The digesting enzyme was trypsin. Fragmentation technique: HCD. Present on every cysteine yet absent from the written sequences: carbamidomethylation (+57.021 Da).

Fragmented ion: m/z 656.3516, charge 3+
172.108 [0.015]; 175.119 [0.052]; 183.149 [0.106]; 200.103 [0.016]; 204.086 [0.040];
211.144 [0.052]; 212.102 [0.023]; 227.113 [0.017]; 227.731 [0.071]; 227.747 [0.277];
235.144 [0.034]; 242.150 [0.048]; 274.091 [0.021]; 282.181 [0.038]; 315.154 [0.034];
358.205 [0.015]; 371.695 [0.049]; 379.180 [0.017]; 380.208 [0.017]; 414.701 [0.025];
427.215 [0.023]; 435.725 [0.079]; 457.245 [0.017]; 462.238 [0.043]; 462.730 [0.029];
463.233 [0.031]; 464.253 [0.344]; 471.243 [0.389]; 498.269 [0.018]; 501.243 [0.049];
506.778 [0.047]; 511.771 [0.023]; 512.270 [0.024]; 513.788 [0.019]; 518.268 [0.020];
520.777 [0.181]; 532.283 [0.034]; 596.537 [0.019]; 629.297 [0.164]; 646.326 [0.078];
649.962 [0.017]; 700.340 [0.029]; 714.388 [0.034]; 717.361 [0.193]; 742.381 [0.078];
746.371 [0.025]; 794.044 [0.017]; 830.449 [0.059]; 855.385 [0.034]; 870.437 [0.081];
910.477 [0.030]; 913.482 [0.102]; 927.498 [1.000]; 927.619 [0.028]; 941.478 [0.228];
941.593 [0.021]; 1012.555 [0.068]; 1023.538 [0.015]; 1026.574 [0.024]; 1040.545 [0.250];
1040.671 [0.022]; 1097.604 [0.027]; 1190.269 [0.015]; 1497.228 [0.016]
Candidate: SRQEQIQAVPIANSQAAR [firm, 99%]
PTMs: none
Formula: C81H139N29O28
Precursor mass error: -0.7 ppm
Intensity explained: 83%
Bond coverage: 11 of 17
Measured neutral mass: 1966.033 Da
Peak assignments:
172.108 [0.015] (QA-CO internal); 175.119 [0.052] (y1); 183.149 [0.106] (PI-CO internal); 200.103 [0.016] (QA internal); 204.086 [0.040] (unassigned);
211.144 [0.052] (PI internal); 212.102 [0.023] (unassigned); 227.113 [0.017] (b2-NH3); 227.731 [0.071] (unassigned); 227.747 [0.277] (unassigned);
235.144 [0.034] (unassigned); 242.150 [0.048] (QI internal); 274.091 [0.021] (unassigned); 282.181 [0.038] (PIA internal); 315.154 [0.034] (b5^2+);
358.205 [0.015] (unassigned); 371.695 [0.049] (b6^2+); 379.180 [0.017] (unassigned); 380.208 [0.017] (unassigned); 414.701 [0.025] (unassigned);
427.215 [0.023] (b7-NH3^2+); 435.725 [0.079] (b7^2+); 457.245 [0.017] (unassigned); 462.238 [0.043] (b8-H2O^2+); 462.730 [0.029] (b8-NH3^2+);
463.233 [0.031] (b8-NH3^2+ M+1); 464.253 [0.344] (y9^2+); 471.243 [0.389] (b8^2+); 498.269 [0.018] (unassigned); 501.243 [0.049] (b4);
506.778 [0.047] (unassigned); 511.771 [0.023] (b9-H2O^2+); 512.270 [0.024] (b9-H2O^2+ M+1); 513.788 [0.019] (y10^2+); 518.268 [0.020] (unassigned);
520.777 [0.181] (b9^2+); 532.283 [0.034] (y5); 596.537 [0.019] (unassigned); 629.297 [0.164] (b5); 646.326 [0.078] (y6);
649.962 [0.017] (unassigned); 700.340 [0.029] (y7-NH3); 714.388 [0.034] (a6); 717.361 [0.193] (y7); 742.381 [0.078] (b6);
746.371 [0.025] (unassigned); 794.044 [0.017] (unassigned); 830.449 [0.059] (y8); 855.385 [0.034] (unassigned); 870.437 [0.081] (b7);
910.477 [0.030] (y9-NH3); 913.482 [0.102] (a8); 927.498 [1.000] (y9); 927.619 [0.028] (unassigned); 941.478 [0.228] (b8);
941.593 [0.021] (unassigned); 1012.555 [0.068] (a9); 1023.538 [0.015] (unassigned); 1026.574 [0.024] (y10); 1040.545 [0.250] (b9);
1040.671 [0.022] (unassigned); 1097.604 [0.027] (y11); 1190.269 [0.015] (unassigned); 1497.228 [0.016] (unassigned)